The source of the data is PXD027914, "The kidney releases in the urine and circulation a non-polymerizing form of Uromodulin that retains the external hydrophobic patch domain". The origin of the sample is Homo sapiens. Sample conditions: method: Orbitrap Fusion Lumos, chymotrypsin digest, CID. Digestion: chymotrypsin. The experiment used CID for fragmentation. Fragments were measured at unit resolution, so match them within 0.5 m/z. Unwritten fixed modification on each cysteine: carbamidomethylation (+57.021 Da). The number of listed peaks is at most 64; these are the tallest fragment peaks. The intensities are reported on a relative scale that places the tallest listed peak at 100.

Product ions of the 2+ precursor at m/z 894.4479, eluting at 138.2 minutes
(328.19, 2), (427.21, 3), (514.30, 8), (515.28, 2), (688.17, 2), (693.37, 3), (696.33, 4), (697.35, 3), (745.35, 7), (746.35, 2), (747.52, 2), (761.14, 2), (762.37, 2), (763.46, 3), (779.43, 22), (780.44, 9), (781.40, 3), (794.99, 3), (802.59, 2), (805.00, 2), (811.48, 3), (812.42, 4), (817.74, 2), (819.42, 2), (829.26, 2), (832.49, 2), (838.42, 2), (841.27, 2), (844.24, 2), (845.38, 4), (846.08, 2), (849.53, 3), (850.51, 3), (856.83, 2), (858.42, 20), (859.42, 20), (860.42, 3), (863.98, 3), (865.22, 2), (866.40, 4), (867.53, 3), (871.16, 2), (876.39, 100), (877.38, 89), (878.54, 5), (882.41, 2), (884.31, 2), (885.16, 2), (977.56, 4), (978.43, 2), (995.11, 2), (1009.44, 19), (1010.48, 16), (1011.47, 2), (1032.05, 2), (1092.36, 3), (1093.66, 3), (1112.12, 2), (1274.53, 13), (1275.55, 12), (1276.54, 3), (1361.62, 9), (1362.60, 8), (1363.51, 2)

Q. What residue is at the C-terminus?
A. That is phenylalanine (F).

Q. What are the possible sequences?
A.
1. DLVVSPPAPTDPSFAQF 99%

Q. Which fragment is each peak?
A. 328.19 -> b_3 | 427.21 -> b_4 | 514.30 -> b_5 | 515.28 -> b_5 13C | 696.33 -> y_6 | 779.43 -> b_8 | 780.44 -> b_8 13C | 811.48 -> y_7 | 858.42 -> b_9-H2O | 876.39 -> b_9 | 977.56 -> b_10 | 978.43 -> b_10 13C | 1009.44 -> y_9 | 1274.53 -> y_12 | 1275.55 -> y_12 13C | 1361.62 -> y_13 | 1362.60 -> y_13 13C

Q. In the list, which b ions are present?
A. b3, b4, b5, b8, b9 and b10.